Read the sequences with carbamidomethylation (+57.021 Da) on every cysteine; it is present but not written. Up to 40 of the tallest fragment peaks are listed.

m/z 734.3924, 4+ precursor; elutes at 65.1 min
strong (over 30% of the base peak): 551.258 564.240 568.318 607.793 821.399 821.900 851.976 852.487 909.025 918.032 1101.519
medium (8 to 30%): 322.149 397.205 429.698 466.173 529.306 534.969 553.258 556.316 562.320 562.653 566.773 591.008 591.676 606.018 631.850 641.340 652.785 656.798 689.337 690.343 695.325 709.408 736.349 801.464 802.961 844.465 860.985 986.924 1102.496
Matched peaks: 529.306: y5+ | 689.337: y6+ | 1101.519: y9+ | 551.258: y9++ | 607.793: y10++ | 709.408: b13++ | 860.985: b16++ | 429.698: y7-NH3++ | 851.976: b16-H2O++
Candidate: YLKPILTHSGPPLTTTLPEWCGPISR
ID confidence: low

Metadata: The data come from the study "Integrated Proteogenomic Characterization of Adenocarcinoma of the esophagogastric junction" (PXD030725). Sample: Homo sapiens. Recorded for this sample: material: esophagogastric junction tissue. enzyme=trypsin. Data acquired on autoflex.